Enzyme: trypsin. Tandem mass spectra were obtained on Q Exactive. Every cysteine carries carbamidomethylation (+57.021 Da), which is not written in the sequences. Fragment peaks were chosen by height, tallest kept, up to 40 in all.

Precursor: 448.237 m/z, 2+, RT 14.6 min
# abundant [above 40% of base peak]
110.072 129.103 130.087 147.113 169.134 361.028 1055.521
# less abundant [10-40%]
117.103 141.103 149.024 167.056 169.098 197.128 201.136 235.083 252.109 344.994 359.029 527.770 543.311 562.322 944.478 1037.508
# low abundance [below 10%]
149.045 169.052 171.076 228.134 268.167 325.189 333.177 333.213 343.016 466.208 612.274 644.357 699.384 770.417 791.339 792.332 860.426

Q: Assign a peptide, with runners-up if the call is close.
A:
1. NHTPLGEK [99%]

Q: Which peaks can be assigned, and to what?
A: 110.072 [imm H]; 129.103 [y1-H2O]; 130.087 [y1-NH3]; 147.113 [y1]; 252.109 [b2]; 235.083 [b2-NH3]; 543.311 [y5]; 333.177 [y3]; 644.357 [y6]
Probably mixed in: APVQSSAHTQSVK (3+), giving 169.098 [b2]; 268.167 [b3]; 333.213 [y3]; 562.322 [y5]; 770.417 [y7]; 944.478 [y9]